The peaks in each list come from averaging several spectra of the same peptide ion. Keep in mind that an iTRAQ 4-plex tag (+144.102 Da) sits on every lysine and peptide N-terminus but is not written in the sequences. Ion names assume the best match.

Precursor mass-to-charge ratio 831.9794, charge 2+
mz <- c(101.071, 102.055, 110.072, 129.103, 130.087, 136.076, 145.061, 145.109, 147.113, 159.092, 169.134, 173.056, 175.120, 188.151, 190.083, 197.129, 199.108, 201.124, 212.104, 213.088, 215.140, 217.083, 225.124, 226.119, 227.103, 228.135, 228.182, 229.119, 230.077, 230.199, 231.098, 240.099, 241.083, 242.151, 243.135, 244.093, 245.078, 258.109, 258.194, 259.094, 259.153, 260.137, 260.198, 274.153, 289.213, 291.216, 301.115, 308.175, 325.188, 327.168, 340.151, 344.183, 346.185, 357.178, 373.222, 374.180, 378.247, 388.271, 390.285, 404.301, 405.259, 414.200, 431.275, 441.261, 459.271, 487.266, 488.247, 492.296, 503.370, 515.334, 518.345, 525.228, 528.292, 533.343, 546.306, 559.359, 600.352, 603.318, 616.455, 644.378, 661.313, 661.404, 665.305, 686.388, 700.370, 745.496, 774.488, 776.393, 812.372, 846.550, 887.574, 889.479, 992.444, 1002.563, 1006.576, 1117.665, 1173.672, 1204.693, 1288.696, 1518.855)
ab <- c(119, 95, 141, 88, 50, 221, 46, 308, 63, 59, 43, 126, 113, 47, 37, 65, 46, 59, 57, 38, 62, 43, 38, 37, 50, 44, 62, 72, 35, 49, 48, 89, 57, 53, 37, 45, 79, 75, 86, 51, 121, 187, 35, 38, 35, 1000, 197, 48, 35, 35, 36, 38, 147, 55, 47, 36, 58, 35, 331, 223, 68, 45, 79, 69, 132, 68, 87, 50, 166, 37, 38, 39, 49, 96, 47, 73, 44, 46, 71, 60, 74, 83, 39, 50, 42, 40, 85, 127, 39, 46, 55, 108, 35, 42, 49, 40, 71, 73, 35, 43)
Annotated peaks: 291.22 -> y(1) | 404.30 -> y(2) | 533.34 -> y(3) | 661.40 -> y(4) | 774.49 -> y(5) | 887.57 -> y(6) | 1117.67 -> y(8) | 1204.69 -> y(9) | 259.15 -> b(1) | 346.19 -> b(2) | 459.27 -> b(3) | 546.31 -> b(4) | 776.39 -> b(6) | 889.48 -> b(7) | 1002.56 -> b(8) | 515.33 -> y(3)-H2O | 644.38 -> y(4)-NH3 | 441.26 -> b(3)-H2O | 528.29 -> b(4)-H2O | 431.28 -> a(3) | 344.18 -> TEL internal | 101.07 -> immonium Q | 102.06 -> immonium E | 145.11 -> tag ion
Top candidate: NSISTELLQEIK
Confidence in the match: 99%
Not ruled out: none
Mods: only the fixed ones
Molecular formula: C67[13C]6H127N17[15N]2O24
Monoisotopic mass: 1661.9443 Da
Matched intensity: 39%
Cleavages seen: 10 of 11

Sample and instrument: organism=Plasmodium falciparum. Precursors were fragmented using HCD.